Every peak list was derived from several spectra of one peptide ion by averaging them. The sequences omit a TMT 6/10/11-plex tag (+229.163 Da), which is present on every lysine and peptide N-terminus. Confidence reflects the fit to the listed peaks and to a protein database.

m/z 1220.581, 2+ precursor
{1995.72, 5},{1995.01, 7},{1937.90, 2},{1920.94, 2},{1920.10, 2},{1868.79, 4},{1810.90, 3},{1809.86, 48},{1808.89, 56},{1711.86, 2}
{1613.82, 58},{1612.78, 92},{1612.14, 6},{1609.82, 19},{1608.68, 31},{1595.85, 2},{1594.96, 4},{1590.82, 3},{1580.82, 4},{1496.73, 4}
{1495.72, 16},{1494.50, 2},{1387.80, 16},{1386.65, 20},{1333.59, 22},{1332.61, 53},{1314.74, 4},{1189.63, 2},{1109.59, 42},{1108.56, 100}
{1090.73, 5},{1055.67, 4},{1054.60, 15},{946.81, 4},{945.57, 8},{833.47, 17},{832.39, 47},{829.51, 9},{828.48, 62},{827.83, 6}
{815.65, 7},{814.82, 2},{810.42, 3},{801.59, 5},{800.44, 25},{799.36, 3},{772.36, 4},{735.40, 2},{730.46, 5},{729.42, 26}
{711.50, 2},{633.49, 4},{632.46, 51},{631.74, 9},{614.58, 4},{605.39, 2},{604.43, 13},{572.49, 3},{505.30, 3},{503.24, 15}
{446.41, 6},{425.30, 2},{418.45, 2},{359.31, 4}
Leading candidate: ESGEPVPEYDYLPYFYSR
Confidence: 99%
PTMs: only the fixed ones; Chemical formula: C112[13C]4H159N22[15N]O35; Residues whose order the peaks leave open: P7-E8, Y9-D10, Y16-R18
Peak annotations: {"359.31": "b1", "425.30": "y3", "446.41": "b2", "503.24": "b3", "572.49": "y4", "604.43": "a4", "632.46": "b4", "633.49": "b4 isotope", "729.42": "b5", "730.46": "b5 isotope", "735.40": "y5", "800.44": "a6", "810.42": "b6-H2O", "828.48": "b6", "829.51": "b6 isotope", "832.39": "y6", "833.47": "y6 isotope", "945.57": "y7", "1054.60": "b8", "1055.67": "b8 isotope", "1108.56": "y8", "1109.59": "y8 isotope", "1189.63": "a9", "1314.74": "b10-H2O", "1332.61": "b10", "1333.59": "b10 isotope", "1386.65": "y10", "1387.80": "y10 isotope", "1495.72": "b11", "1496.73": "b11 isotope", "1580.82": "a12", "1590.82": "b12-H2O", "1608.68": "b12", "1609.82": "b12 isotope", "1612.78": "y12", "1613.82": "y12 isotope", "1711.86": "y13", "1808.89": "y14", "1809.86": "y14 isotope", "1868.79": "b14", "1937.90": "y15", "1995.01": "y16"}

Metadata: The sample was prepared from Zea mays. Fragmented using CID. Fragment masses are of low resolution, good to about 0.5 m/z.